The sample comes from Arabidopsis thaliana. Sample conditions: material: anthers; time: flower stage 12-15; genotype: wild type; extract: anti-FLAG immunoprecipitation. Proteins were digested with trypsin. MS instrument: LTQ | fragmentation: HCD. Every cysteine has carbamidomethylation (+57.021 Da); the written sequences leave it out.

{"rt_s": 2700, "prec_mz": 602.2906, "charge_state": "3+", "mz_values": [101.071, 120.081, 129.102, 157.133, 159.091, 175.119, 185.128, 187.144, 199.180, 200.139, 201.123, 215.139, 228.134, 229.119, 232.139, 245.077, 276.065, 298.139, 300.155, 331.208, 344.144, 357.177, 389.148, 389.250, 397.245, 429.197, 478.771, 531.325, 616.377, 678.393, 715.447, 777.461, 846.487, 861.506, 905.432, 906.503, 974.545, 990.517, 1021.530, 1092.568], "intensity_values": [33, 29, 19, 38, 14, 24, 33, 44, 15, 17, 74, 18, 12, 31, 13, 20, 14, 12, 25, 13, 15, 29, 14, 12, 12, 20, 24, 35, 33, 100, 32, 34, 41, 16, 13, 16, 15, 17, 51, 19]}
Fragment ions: y1 175.119, y8 905.432, b2 276.065, b3 389.148
Suggested sequence: DCLLPMGITSENVAER
Reliability: 0.90
Lower-ranked matches: none close
PTMs: only the fixed ones
Chemical formula: C74H125N21O27S2
Theoretical neutral mass: 1803.8495 Da
Precursor mass error: +0.2 ppm
Matched intensity: 6%
Bond coverage: 4 of 15
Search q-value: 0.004
Precursor neutral mass: 1803.850 Da